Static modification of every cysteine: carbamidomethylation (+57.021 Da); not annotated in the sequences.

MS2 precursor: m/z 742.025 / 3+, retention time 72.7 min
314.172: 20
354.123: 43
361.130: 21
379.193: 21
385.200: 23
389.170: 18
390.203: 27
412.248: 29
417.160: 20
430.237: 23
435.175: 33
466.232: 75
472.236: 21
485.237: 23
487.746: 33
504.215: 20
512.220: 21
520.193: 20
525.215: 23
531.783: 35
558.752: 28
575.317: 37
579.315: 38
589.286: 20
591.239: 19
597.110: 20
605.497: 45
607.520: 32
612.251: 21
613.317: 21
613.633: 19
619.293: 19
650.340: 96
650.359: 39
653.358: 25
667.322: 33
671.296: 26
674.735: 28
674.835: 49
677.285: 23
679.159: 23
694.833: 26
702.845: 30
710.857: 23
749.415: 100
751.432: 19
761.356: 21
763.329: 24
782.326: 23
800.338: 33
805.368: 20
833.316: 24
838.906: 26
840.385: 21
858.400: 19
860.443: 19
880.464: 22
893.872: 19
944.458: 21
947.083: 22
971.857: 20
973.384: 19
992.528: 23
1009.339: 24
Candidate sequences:
1) GTEEIFQALEDNQVALSTMK (prob. 0.90)
Elemental formula: C95H154N24O35S
Intensity explained: 29%
Cleavages seen: 8 of 19
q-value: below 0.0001
Observed mass: 2223.053 Da
Stretches of unproven order: G1-E4, I5-Q7, L9-Q13, T18-K20
Fragment assignments: {"379.193": "y3 +TMK", "466.232": "y4 +S", "579.315": "y5 +L", "650.359": "y6 +A", "749.415": "y7 +V", "674.835": "y12++", "417.160": "b4", "805.368": "b7 +IFQ", "860.443": "y8-NH3", "430.237": "y8-H2O++", "487.746": "y9-NH3++", "838.906": "y15-H2O++", "858.400": "b8-H2O", "314.172": "internal ALE", "390.203": "internal EIF"}

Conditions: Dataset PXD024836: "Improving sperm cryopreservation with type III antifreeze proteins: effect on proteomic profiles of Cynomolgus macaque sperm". Conditions of this sample: organism: Macaca fascicularis; material: sperm. Protease used: trypsin. Spectrometer: timsTOF Pro.